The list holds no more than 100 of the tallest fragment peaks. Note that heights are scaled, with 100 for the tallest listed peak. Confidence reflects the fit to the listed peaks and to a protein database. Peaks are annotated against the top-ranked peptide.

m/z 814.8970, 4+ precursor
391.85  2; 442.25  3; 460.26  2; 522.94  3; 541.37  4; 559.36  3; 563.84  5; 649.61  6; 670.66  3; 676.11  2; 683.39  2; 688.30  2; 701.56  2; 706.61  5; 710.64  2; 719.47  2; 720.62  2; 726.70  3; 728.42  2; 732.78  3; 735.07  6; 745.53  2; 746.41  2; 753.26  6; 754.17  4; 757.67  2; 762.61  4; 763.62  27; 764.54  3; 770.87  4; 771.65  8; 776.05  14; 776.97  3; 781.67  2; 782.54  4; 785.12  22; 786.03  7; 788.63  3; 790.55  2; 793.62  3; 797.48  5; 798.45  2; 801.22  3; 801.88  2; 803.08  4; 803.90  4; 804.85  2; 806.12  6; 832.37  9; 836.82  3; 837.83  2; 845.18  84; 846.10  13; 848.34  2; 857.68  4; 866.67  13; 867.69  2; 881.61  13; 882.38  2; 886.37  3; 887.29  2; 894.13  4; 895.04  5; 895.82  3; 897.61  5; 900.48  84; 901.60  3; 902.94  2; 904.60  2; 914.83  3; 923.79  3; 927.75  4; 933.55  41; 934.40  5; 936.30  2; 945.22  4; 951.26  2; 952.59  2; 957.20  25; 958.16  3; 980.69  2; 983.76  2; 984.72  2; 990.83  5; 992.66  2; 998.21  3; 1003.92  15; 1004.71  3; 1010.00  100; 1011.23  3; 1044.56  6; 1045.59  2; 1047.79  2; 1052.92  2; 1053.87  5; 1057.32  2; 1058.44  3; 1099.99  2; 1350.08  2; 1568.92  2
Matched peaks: 782.54 y7; 1044.56 y9; 763.62 y16 2+; 845.18 y17 2+; 900.48 y26 3+; 933.55 y27 3+; 957.20 y28 3+; 460.26 b5; 559.36 b6; 785.12 b15 2+; 866.67 b16 2+; 895.04 b17 2+; 442.25 b5-H2O; 776.05 b15-H2O 2+; 832.37 b9-H2O or y24 3+; 1003.92 y30-H2O 3+ or y30-NH3 3+; 1045.59 y9 M+1
Likeliest peptide: VMGTAVGFSFFSHSIYGGGGPGVFN[+0.9840]GNHVVTR (0.95)
Mods: deamidation on N25 | Theoretical neutral mass: 3255.5560 Da | Mass error: +0.9 ppm | Precursor neutral mass: 3255.559 Da | Order taken from the database: V1-T4, G7-I15, G18-V23, F24-N25, G26-R32

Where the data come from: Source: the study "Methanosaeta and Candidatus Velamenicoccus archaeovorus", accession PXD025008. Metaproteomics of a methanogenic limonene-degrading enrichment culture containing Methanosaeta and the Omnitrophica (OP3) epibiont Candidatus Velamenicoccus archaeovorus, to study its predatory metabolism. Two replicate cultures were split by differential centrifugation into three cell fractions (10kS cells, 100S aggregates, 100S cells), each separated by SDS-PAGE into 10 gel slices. The sample: run type: fraction series; organism: Methanosaeta and Candidatus Velamenicoccus archaeovorus (enrichment culture); material: cells; medium: methanogenic medium with limonene as carbon source; fraction: gel slice 10. enzyme=trypsin. Run on LTQ Orbitrap Velos, fragmented with CID. Low-resolution MS/MS; allow 0.5 m/z on fragment masses.